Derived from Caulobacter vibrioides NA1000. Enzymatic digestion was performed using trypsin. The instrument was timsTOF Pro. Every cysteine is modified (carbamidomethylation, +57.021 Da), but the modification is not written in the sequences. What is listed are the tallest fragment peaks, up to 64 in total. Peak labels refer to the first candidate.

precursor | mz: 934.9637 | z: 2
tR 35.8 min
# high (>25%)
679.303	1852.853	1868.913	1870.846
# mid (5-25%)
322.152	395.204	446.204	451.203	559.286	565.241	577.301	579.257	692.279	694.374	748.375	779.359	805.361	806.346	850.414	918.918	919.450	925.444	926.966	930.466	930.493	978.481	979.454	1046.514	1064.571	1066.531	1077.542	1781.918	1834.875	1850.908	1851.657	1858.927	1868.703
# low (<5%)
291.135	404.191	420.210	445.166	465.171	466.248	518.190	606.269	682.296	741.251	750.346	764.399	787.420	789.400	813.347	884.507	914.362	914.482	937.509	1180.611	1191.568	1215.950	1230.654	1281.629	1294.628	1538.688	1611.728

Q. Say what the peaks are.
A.
| m/z | ion |
|---|---|
| 322.152 | y2 +M[Oxidation]R |
| 451.203 | y3 +E |
| 579.257 | y4 +Q |
| 779.359 | y6 +VT |
| 850.414 | y7 +A |
| 978.481 | y8 +Q |
| 1077.542 | y9 +V |
| 1191.568 | y10 +N |
| 789.400 | y14++ |
| 1781.918 | y16 +FG |
| 577.301 | b6 |
| 446.204 | b5-H2O |
| 559.286 | b6-H2O |

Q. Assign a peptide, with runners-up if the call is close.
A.
* SFGATLTNVQAVTQEM[Oxidation]R, near certain

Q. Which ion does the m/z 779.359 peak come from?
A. The signal at m/z 779.359 is annotated y6: the last 6 residues (VTQEMR), charge 1+.

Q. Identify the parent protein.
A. ABC membrane transporter, periplasmic component (CCNA_02405, A0A0H3C9P7), residues 174 to 190.